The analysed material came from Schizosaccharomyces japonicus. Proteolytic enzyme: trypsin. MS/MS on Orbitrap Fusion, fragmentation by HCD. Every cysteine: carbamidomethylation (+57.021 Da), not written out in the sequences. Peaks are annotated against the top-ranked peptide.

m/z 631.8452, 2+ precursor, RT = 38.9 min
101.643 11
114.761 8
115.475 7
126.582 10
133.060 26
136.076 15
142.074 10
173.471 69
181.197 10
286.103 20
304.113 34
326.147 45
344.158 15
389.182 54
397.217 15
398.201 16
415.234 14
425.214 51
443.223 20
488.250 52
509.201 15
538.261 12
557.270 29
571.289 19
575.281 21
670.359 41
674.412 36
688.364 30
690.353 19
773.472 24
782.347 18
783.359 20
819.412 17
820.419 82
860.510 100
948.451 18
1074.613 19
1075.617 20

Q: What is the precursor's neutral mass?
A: The m/z less the proton mass (1.00728), all multiplied by 2, is 1261.676 Da.

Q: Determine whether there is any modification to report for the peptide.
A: Negative.

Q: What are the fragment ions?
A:
ion	m/z
y6	674.412
y7	773.472
y8	860.510
y10	1074.613
b3	304.113
b7	688.364
b3-H2O	286.103
y10 isotope	1075.617

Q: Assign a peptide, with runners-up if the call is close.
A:
  TSDVSVVDLTVK (secure, 99%)

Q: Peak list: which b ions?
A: b3 and b7.

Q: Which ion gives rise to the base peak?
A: m/z 860.510 is assigned as y8, that is, the last 8 residues (SVVDLTVK), charge 1+.